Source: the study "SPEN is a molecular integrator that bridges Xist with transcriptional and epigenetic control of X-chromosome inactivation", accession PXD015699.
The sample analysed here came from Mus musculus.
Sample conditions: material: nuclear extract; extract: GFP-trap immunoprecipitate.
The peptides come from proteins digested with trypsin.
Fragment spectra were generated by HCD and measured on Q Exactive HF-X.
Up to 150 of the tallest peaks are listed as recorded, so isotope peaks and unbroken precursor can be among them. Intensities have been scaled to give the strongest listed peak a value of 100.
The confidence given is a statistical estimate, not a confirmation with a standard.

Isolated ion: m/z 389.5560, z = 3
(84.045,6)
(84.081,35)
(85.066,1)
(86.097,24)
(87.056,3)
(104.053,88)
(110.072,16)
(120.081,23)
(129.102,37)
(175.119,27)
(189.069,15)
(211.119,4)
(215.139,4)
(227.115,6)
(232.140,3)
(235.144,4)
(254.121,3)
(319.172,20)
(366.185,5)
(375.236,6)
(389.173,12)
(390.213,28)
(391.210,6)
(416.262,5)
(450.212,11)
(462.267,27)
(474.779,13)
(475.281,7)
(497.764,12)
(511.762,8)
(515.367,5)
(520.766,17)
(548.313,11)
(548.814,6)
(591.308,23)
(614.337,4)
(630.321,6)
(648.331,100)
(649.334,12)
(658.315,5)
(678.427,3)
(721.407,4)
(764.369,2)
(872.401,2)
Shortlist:
1. AFARPAHLQR, very high
PTMs: none
Chemical formula: C52H83N19O12
Calculated monoisotopic mass: 1165.6469 Da
Backbone bonds with an ion: 6 of 9
Taxon: Mus musculus
Stretches of unproven order: A3-R4, P5-A6, L8-Q9
Fragment assignments:
immonium Q-NH3	84.045
immonium L/I	86.097
immonium H	110.072
immonium F	120.081
y(1)	175.119
y(3)	416.262
y(8) 2+	474.779
y(8) 2+ isotope	475.281
y(9) 2+	548.313
y(9) 2+ isotope	548.814
b(6)	614.337
y(6)	721.407
Apparently also in the isolation window: MGESSLR [z=2] - b(2) 189.069, y(3) 375.236, y(4) 462.267, y(5) 591.308, y(6) 648.331